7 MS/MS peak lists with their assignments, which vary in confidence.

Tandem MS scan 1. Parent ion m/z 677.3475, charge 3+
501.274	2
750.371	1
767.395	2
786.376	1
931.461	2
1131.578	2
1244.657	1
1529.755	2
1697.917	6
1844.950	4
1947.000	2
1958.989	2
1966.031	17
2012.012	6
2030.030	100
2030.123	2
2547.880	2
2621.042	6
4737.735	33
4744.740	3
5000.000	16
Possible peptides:
1. ANM(ox)PDKIISLYN(-nh3)IGPAASR (35%)
Measured neutral mass: 2029.021 Da
Fragment annotation: y5 501.274, y9 931.461, y11 1131.578, y12 1244.657, y16 1697.917, y17 1844.950, y18 1958.989, b7 786.376, b14 1529.755, precursor 2030.030

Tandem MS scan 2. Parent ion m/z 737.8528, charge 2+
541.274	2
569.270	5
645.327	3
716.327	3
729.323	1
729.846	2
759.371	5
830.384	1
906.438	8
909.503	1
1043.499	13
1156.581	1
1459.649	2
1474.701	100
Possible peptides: not identified
Measured neutral mass: 1473.691 Da

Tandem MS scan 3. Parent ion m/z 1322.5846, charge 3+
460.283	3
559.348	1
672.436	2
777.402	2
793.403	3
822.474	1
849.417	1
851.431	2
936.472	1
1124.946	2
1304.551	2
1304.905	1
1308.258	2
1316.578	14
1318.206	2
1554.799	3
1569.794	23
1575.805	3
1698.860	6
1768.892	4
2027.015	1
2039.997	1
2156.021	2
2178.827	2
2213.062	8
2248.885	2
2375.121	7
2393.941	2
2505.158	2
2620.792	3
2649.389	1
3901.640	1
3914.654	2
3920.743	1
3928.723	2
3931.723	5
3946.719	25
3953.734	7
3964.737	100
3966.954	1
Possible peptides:
1. YGLDGVDFDDEYAEYGNNGTAQPNDSSFVH(ox)LVTALR (20%)
2. YGLDGVDFDDEYAEYGNNGTAQP(ox)NDSSFVHLVTALR (15%)
The fragments leave the site open.
Measured neutral mass: 3964.732 Da
Fragment annotation under the best match: y4 460.283, y5 559.348, y6 672.436, y17++ 936.472, y14-NH3 1554.799, y14-H2O++ 777.402, b20-NH3 2178.827, b21-H2O 2248.885, precursor-H2O+++ 1316.578

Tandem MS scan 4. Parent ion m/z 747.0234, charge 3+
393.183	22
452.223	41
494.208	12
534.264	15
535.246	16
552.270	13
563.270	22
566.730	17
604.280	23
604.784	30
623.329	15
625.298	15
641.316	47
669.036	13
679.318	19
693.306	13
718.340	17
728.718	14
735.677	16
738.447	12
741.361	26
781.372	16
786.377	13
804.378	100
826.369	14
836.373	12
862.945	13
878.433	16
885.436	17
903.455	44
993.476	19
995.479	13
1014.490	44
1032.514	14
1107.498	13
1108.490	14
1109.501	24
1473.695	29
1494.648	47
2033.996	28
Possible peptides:
1. QGPTSVAYVEVN(deam)N(deam)NSM(ox)LNVGK (45%)
2. QGPTSVAYVEVNN(deam)NSM(ox)LNVGK picked at isotope +1 (30%)
A deamidated peptide is hard to tell from a heavier isotope of the unmodified one.
Measured neutral mass: 2238.048 Da
Fragment annotation under the best match: y8 878.433, y9 993.476, y10 1108.490, y11++ 604.280, y13++ 718.340, b7 641.316, b8 804.378, b9 903.455, b10 1032.514, y15-H2O++ 826.369, b6-H2O 552.270, b8-H2O 786.377, b9-H2O 885.436, b10-H2O 1014.490, precursor-NH3+++ 741.361, y11++ 13C 604.784

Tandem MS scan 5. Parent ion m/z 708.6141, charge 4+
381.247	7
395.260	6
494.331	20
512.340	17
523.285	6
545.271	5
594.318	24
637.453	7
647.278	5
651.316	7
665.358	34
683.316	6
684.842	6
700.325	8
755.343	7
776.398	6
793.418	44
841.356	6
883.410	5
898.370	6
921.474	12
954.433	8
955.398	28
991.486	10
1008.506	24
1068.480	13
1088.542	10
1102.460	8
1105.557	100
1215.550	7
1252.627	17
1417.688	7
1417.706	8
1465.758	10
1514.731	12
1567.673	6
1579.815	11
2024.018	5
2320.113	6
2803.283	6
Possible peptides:
1. VLLSVLGN(deam)HQGAGFANFPSQQAASAFAK (50%)
2. VLLSVLGNHQ(deam)GAGFANFPSQQAASAFAK (20%)
3. VLLSVLGNHQGAGFAN(deam)FPSQQAASAFAK (15%)
The fragments leave the site open.
Measured neutral mass: 2830.427 Da
Fragment annotation under the best match: y5 523.285, y6 594.318, y7 665.358, y8 793.418, y9 921.474, y10 1008.506, y11 1105.557, y12 1252.627, y23 2320.113, b5 512.340, b16 1579.815, y10-NH3 991.486, b4-H2O 395.260, b5-H2O 494.331

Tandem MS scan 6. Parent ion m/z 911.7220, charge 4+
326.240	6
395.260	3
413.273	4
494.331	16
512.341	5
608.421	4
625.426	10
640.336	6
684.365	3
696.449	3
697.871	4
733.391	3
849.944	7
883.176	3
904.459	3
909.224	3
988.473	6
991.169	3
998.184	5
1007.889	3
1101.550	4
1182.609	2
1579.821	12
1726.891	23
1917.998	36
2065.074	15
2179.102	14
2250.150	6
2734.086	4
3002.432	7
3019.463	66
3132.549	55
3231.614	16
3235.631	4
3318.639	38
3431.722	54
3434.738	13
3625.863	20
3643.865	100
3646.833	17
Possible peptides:
1. VLLSVLGN(deam)HQGAGFANFPSQQAASAFAKQLSDAVAK (50%)
2. VLLSVLGNHQ(deam)GAGFANFPSQQAASAFAKQLSDAVAK (30%)
The fragments leave the site open.
Measured neutral mass: 3642.859 Da
Fragment annotation under the best match: y19 1917.998, y20 2065.074, y21 2179.102, y22 2250.150, y30 3019.463, y31 3132.549, y32 3231.614, y33 3318.639, y34 3431.722, b3 326.240, b4 413.273, b5 512.341, b6 625.426, b14++ 697.871, b15++ 733.391, b16 1579.821, b17 1726.891, y30-NH3 3002.432, b4-H2O 395.260, b5-H2O 494.331, precursor 3643.865

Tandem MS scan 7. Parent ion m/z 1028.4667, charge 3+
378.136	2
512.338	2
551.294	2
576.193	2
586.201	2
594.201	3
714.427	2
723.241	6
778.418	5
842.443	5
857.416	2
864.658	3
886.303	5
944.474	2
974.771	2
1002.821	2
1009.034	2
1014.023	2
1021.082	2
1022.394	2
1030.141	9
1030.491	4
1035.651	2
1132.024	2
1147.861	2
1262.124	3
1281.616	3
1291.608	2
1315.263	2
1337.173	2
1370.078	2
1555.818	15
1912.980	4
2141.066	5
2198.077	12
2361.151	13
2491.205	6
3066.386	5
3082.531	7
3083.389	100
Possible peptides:
1. DDEYAEYGNNGTAQPNDSSFVHLVTALR (90%)
Precursor error: -3.9 ppm; Measured neutral mass: 3082.378 Da
Fragment annotation: y14 1555.818, y14++ 778.418, y15++ 842.443, y18 1912.980, y19++ 1014.023, y20 2141.066, y21 2198.077, y22 2361.151, b5 594.201, b6 723.241, b7 886.303, b5-H2O 576.193, precursor 3083.389

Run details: The enzyme used for digestion was trypsin. Recorded with CID fragmentation (instrument: timsTOF Pro).